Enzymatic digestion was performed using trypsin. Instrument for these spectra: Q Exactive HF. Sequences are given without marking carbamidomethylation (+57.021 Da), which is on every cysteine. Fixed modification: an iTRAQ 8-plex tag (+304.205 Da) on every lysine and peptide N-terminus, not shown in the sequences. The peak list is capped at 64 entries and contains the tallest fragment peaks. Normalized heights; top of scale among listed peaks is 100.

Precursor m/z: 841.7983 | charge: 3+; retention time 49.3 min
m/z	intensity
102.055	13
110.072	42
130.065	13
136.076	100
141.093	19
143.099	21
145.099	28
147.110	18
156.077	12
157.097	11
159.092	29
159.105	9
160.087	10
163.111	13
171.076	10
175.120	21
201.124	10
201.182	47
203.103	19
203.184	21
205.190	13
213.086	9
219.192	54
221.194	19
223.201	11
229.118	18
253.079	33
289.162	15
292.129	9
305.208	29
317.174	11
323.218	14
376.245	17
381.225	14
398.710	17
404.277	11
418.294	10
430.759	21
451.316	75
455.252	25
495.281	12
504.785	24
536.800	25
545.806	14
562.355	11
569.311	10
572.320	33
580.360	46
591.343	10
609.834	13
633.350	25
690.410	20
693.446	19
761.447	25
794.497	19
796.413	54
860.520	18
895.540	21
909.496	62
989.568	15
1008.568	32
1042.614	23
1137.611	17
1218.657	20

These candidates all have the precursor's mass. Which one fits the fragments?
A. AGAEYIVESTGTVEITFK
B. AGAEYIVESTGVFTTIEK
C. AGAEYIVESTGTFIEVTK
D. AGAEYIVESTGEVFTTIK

B; AGAEYIVESTGVFTTIEK. The counts of b and y ions that match are 7 for A, 12 for B, 7 for C and 7 for D.

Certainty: 99%
Marked peaks: 102.055 imm(E), 136.076 imm(Y), 376.245 b(1), 451.316 y(1), 562.355 y(2)-18, 580.360 y(2), 591.343 y(8)-17^2, 633.350 b(4), 693.446 y(3), 794.497 y(4), 796.413 b(5), 895.540 y(5), 909.496 b(6), 1008.568 b(7), 1042.614 y(6), 1137.611 b(8)